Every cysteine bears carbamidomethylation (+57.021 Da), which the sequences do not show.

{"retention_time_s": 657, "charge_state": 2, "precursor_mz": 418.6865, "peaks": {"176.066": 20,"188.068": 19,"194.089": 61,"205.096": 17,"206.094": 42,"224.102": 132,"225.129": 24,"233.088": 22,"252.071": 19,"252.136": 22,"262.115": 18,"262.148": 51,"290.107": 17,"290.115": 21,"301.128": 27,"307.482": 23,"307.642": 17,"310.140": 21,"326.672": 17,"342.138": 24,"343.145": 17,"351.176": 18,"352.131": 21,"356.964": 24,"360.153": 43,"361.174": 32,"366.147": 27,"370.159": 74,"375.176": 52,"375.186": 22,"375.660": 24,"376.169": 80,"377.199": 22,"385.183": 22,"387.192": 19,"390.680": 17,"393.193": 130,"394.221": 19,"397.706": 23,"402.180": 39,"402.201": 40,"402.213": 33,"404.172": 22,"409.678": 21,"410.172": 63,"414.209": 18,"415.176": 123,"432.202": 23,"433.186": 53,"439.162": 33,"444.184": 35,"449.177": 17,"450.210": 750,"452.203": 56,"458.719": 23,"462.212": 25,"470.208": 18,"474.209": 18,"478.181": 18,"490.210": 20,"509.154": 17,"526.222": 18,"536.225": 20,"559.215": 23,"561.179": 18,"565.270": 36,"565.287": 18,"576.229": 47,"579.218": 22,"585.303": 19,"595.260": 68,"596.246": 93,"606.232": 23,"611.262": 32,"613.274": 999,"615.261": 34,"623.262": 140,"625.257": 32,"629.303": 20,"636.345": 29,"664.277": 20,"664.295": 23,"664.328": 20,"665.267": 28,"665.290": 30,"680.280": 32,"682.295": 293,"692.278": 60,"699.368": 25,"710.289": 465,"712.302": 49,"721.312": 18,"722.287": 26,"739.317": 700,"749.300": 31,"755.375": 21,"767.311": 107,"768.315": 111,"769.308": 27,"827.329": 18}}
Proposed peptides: {"GPS(-h2o)YGMSR": "70%", "PGS(-h2o)YGMSR": "20%"}
The peaks leave doubt about the order of one residue pair.
Precursor neutral mass: 835.358 Da
Matched peaks (top candidate):
206.094,b3-H2O+
224.102,b3+
262.148,y2+
290.115,int S(-h2o)YG
352.131,int YGM
375.176,y3-H2O+
376.169,y3-NH3+
393.193,y3+
409.678,precursor-H2O++
410.172,precursor-NH3++
432.202,y4-H2O+
433.186,y4-NH3+
439.162,int YGMS
444.184,b5+
450.210,y4+
595.260,y5-H2O+
596.246,y5-NH3+
613.274,y5+
664.295,y6-H2O+
665.267,y6-NH3+
682.295,y6+

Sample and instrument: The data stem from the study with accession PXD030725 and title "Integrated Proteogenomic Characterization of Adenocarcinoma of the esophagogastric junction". Sample origin: Homo sapiens. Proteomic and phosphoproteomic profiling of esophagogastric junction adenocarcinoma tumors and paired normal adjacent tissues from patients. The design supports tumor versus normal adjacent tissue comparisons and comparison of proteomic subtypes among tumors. Sample conditions: material: esophagogastric junction tissue. Cleaved with trypsin. Instrument used: autoflex.